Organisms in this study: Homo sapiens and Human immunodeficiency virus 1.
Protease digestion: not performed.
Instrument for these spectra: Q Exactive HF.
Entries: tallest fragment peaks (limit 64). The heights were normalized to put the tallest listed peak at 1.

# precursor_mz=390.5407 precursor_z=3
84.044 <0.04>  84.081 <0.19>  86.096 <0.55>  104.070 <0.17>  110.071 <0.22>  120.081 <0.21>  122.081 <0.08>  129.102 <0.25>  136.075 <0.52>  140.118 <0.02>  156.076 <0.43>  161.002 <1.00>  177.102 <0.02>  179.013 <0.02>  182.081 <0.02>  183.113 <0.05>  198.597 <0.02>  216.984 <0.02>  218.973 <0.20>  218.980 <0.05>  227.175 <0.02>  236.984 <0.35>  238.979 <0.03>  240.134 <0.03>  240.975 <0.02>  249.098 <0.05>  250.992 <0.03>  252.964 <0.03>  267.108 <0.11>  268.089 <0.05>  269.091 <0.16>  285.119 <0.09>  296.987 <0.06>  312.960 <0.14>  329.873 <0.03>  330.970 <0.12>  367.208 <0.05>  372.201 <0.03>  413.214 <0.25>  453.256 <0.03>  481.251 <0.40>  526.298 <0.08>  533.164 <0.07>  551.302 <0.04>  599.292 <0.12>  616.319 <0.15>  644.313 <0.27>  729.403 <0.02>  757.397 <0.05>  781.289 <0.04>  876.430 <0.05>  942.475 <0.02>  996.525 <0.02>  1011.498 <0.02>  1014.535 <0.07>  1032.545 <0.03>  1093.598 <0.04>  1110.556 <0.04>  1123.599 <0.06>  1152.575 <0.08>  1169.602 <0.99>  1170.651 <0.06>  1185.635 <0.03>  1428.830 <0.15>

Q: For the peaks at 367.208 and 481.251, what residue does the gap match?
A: The two peaks differ by 114.043; this matches asparagine (N), residue mass 114.043.

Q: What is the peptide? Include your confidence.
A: (-17.03)-QVRNYIKEH, very high

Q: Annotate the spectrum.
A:
84.044	a1
84.081	imm. K-NH3
86.096	imm. L/I
110.071	imm. H
136.075	imm. Y
156.076	y1
183.113	a2
198.597	y3-NH3²⁺
267.108	y2-H2O
285.119	y2
367.208	b3
413.214	y3
453.256	a4
481.251	b4
526.298	y4
616.319	a5
644.313	b5
729.403	a6
757.397	b6
942.475	y7-NH3
996.525	b8-H2O
1014.535	b8
1169.602	parent

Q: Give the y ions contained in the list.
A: y1, y2, y3 and y4.